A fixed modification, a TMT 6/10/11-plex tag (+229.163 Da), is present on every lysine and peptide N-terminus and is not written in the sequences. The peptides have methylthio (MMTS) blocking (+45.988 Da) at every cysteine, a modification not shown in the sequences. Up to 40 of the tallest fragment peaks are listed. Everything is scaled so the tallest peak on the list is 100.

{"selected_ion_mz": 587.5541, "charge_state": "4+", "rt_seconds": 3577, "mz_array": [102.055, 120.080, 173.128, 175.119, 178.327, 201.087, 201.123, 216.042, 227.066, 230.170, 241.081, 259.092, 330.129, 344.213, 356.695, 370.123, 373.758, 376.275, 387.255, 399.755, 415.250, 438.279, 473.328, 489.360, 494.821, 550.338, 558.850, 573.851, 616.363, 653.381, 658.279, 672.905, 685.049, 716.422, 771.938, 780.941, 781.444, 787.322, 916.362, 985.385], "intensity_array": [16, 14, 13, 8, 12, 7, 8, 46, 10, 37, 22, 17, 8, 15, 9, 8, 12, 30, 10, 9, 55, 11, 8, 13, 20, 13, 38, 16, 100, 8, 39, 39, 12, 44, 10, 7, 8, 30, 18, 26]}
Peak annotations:
ion	m/z
y_1 +R	175.119
y_4^2+ +TLK	373.758
y_5^2+ +E	438.279
y_6^2+ +L	494.821
y_7^2+ +Q	558.850
y_8^2+ +D	616.363
y_9^2+ +L	672.905
y_10^2+ +S	716.422
y_11^2+ +E	780.941
b_1 +N	344.213
b_2 +A	415.250
b_3 +Y(ph)	658.279
b_4 +E	787.322
b_5 +E	916.362
y_7-NH3^2+	550.338
y_11-H2O^2+	771.938
b_6-H2O	985.385
a_2	387.255
int(SL-CO)	173.128
int(SL)	201.123
int(EE-H2O)	241.081
int(EE)	259.092
immonium E	102.055
immonium Y(ph)	216.042
tag ion	230.170
y_11^2+ 13C	781.444
Proposed peptides:
1. NAY(ph)EESLDQLETLKR (near certain)
Calculated mass: 2346.1874 Da | Backbone bonds with an ion: 12 of 14 | Precursor neutral mass: 2346.187 Da | Order taken from the database: T12-K14

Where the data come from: Sample organism: Mus musculus. Experimental condition: strain: C57BL/6J; material: quadriceps muscle; extract: TiO2 phosphopeptide enrichment (acetyl-lysine flow-through); sex: male; mixed groups: young, aged, aged + Corylin, pooled reference. Proteolysis: trypsin. Measurements were performed with Orbitrap Fusion Lumos as the instrument.